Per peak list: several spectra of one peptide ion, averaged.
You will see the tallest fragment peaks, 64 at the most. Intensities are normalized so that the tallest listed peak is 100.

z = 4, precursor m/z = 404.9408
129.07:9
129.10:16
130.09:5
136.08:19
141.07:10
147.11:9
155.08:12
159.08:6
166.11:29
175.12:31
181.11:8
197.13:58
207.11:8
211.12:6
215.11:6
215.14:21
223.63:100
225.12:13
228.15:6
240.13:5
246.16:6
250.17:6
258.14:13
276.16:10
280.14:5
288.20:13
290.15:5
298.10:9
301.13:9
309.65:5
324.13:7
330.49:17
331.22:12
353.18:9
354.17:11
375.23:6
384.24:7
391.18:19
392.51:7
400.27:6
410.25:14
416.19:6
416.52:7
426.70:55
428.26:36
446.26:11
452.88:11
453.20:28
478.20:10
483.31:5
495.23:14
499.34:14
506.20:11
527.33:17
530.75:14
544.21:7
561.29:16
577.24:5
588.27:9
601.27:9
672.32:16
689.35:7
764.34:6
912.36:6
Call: ELQADAHAYGDDRR (0.99)
Bonds covered: 10 of 13; Stretches of unproven order: E1-Q3, G10-D11
Identified fragments: y1 175.12; y2 331.22; y2(2+) 166.11; y3(2+) 223.63; y5(2+) 309.65; y6(2+) 391.18; y7(2+) 426.70; y8(2+) 495.23; y8(3+) 330.49; y9(2+) 530.75; y9(3+) 354.17; y10(2+) 588.27; y10(3+) 392.51; y11(3+) 416.19; y3-NH3(2+) 215.11; y5-NH3 601.27; y6-NH3 764.34; b2-H2O 225.12; b3-H2O 353.18; a2 215.14; internal AHA 280.14; internal DAH 324.13; Y immonium 136.08; y11(3+) 13C 416.52

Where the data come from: Organism: Escherichia coli. Fragmentation | HCD.